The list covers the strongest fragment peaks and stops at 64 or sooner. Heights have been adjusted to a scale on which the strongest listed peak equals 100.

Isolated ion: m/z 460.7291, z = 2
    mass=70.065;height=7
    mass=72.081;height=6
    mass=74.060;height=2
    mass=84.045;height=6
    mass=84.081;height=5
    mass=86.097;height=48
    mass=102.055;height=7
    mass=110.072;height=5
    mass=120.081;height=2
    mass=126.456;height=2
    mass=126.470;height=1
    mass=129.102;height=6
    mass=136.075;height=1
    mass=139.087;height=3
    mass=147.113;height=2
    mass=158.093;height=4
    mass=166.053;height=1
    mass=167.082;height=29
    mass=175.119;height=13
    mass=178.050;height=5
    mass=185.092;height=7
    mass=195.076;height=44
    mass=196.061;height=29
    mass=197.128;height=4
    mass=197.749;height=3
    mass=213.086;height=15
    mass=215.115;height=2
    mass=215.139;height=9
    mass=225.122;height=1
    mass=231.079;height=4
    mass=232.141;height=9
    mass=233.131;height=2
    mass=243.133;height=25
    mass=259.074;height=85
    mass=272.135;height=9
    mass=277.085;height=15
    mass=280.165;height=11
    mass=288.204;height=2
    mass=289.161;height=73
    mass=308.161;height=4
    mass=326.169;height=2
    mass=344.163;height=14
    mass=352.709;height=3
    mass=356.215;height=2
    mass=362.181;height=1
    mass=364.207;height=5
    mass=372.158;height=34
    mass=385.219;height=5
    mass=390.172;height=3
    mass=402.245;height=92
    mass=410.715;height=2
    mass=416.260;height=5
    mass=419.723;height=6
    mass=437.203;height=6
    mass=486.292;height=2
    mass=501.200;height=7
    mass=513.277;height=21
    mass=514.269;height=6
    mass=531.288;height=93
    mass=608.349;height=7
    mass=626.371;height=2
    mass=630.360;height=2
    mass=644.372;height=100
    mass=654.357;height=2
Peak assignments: 175.119: y1, 232.141: y2, 289.161: y3, 402.245: y4, 531.288: y5, 644.372: y6, 277.085: b2, 390.172: b3, 158.093: y1-NH3, 215.115: y2-NH3, 272.135: y3-NH3, 385.219: y4-NH3, 513.277: y5-H2O, 213.086: b2-CH4SO, 259.074: b2-H2O, 326.169: b3-CH4SO, 372.158: b3-H2O, 501.200: b4-H2O, 102.055: a1, 215.139: LE-CO internal, 225.122: LE-H2O internal, 243.133: LE internal, 356.215: LEL internal, 84.045: imm E-H2O, 86.097: imm L/I
Putative peptide: EM[Oxidation]LELGGR
Estimated probability: 99%
Formula: C37H65N11O14S | Monoisotopic mass: 919.4433 Da | Error: +0.4 ppm | From protein: BTB domain-containing protein (SMACR_07310, A0A8S8ZHR1) | Measured neutral mass: 919.444 Da | Residues whose order the peaks leave open: E1-M2

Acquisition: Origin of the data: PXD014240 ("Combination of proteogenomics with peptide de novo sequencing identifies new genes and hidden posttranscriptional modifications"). The sample comes from Sordaria macrospora. Sample details: strain: R19027 (wild type); genotype: wild type; genome: PRJNA391581; material: mycelium; time: 7 days; medium: BMM liquid medium; method: trypsin digestion, pH 8. Peptides were generated by digestion with trypsin.